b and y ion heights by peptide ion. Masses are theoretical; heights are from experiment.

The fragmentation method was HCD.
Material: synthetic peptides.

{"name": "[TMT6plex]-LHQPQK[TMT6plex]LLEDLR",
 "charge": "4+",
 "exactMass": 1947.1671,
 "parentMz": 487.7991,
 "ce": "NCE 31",
 "peaks": [[175.119, 7, "y1"], [240.660, 10, "b2++"], [288.203, 78, "y2"], [304.690, 38, "b3++"], [343.254, 15, "b1"], [353.216, 1, "b4++"], [397.585, 12, "b6+++"], [403.230, 4, "y3"], [417.245, 4, "b5++"], [435.280, 10, "b7+++"], [447.608, 17, "y9+++"], [472.975, 4, "b8+++"], [480.313, 63, "b2"], [515.989, 2, "b9+++"], [532.273, 9, "y4"], [554.331, 22, "b10+++"], [558.353, 16, "y7++"], [592.026, 1, "b11+++"], [595.874, 2, "b6++"], [608.372, 22, "b3"], [622.382, 10, "y8++"], [645.357, 10, "y5"], [670.909, 100, "y9++"], [734.938, 2, "y10++"], [758.441, 8, "y6"]]}

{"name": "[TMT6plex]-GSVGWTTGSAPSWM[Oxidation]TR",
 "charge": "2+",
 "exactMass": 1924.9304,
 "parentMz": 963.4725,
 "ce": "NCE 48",
 "peaks": [[175.119, 82, "y1"], [276.167, 24, "y2"], [287.192, 49, "b1"], [374.224, 100, "b2"], [473.292, 38, "b3"], [530.314, 62, "b4"], [555.256, 2, "y10++"], [716.393, 21, "b5"], [817.441, 12, "b6"], [918.488, 4, "b7"], [975.510, 5, "b8"], [1062.542, 7, "b9"], [1133.579, 1, "b10"]]}

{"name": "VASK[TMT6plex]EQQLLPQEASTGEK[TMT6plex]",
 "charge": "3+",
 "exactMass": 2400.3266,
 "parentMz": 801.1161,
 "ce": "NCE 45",
 "peaks": [[171.113, 18, "b2"], [376.276, 100, "y1"], [500.785, 4, "b7++"], [505.318, 23, "y2"], [562.340, 73, "y3"], [615.403, 26, "b4"], [662.395, 11, "b10++"], [663.387, 53, "y4"], [726.425, 5, "b11++"], [744.445, 44, "b5"], [750.419, 54, "y5"], [821.457, 42, "y6"], [872.504, 44, "b6"], [950.499, 31, "y7"], [1000.562, 70, "b7"], [1078.558, 7, "y8"], [1113.646, 28, "b8"], [1175.611, 32, "y9"], [1226.731, 7, "b9"]]}

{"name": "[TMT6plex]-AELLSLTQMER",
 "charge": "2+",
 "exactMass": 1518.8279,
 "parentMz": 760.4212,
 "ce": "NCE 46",
 "peaks": [[175.119, 71, "y1"], [301.207, 36, "b1"], [304.162, 8, "y2"], [430.250, 100, "b2"], [435.202, 9, "y3"], [543.334, 72, "b3"], [563.261, 5, "y4"], [656.418, 46, "b4"], [664.308, 6, "y5"], [743.450, 50, "b5"], [777.392, 4, "y6"], [856.534, 6, "b6"], [864.424, 6, "y7"], [1219.635, 3, "y10"], [1345.724, 4, "b10"]]}

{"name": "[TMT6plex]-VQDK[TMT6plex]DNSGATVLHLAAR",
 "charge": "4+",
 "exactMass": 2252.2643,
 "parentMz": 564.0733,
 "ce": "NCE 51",
 "peaks": [[175.119, 96, "y1"], [246.156, 13, "y2"], [284.172, 20, "y5++"], [317.193, 55, "y3"], [329.239, 48, "b1"], [403.895, 2, "y12+++"], [430.277, 100, "y4"], [457.297, 28, "b2"], [465.295, 24, "b4++"], [504.801, 1, "y10++"], [522.808, 86, "b5++"], [567.336, 56, "y5"], [572.324, 65, "b3"], [579.830, 35, "b6++"], [623.346, 26, "b7++"], [646.367, 2, "b14+++"], [651.856, 67, "b8++"], [680.420, 25, "y6"], [687.375, 25, "b9++"], [737.899, 7, "b10++"], [779.489, 7, "y7"], [880.536, 2, "y8"], [1302.705, 2, "b8"]]}

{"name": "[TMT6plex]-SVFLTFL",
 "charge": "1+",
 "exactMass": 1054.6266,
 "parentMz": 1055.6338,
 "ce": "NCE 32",
 "peaks": [[279.170, 2, "y2"], [317.202, 36, "b1"], [380.218, 1, "y3"], [416.271, 61, "b2"], [563.339, 100, "b3"], [676.423, 62, "b4"], [777.471, 39, "b5"], [924.539, 8, "b6"]]}

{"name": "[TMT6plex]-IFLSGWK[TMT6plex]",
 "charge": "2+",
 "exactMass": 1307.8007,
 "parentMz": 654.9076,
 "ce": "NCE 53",
 "peaks": [[343.254, 100, "b1"], [376.276, 32, "y1"], [490.323, 34, "b2"], [562.355, 6, "y2"], [603.407, 8, "b3"], [619.377, 5, "y3"], [690.439, 3, "b4"], [706.409, 5, "y4"], [819.493, 1, "y5"]]}

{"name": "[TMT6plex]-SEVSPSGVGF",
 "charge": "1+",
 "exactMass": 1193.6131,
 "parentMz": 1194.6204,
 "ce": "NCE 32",
 "peaks": [[223.108, 2, "y2"], [317.202, 10, "b1"], [446.245, 60, "b2"], [466.230, 1, "y5"], [545.313, 62, "b3"], [563.282, 18, "y6"], [632.345, 100, "b4"], [650.314, 8, "y7"], [729.398, 4, "b5"], [816.430, 19, "b6"], [873.452, 47, "b7"], [972.520, 43, "b8"], [1029.541, 15, "b9"]]}

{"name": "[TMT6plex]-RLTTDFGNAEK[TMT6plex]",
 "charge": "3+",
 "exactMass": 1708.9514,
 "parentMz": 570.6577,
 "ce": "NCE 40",
 "peaks": [[193.639, 6, "b1++"], [300.705, 2, "b3++"], [351.229, 3, "b4++"], [376.276, 43, "y1"], [386.271, 5, "b1"], [408.742, 100, "b5++"], [482.277, 3, "b6++"], [505.318, 28, "y2"], [510.787, 11, "b7++"], [567.809, 20, "b8++"], [576.355, 22, "y3"], [600.403, 1, "b3"], [603.327, 3, "b9++"], [667.849, 1, "b10++"], [690.398, 7, "y4"], [701.451, 2, "b4"], [747.420, 11, "y5"], [816.478, 13, "b5"], [894.488, 7, "y6"], [963.546, 2, "b6"], [1020.568, 4, "b7"], [1134.610, 2, "b8"]]}

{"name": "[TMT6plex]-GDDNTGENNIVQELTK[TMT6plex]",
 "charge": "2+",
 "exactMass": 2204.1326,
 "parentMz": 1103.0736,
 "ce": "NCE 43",
 "peaks": [[287.192, 12, "b1"], [376.276, 56, "y1"], [402.219, 50, "b2"], [477.323, 43, "y2"], [517.246, 100, "b3"], [590.407, 28, "y3"], [631.289, 33, "b4"], [719.450, 17, "y4"], [732.336, 17, "b5"], [789.358, 17, "b6"], [847.509, 16, "y5"], [918.400, 26, "b7"], [946.577, 13, "y6"], [1032.443, 20, "b8"], [1059.661, 2, "y7"], [1146.486, 41, "b9"], [1259.570, 11, "b10"], [1287.747, 2, "y9"], [1358.639, 7, "b11"]]}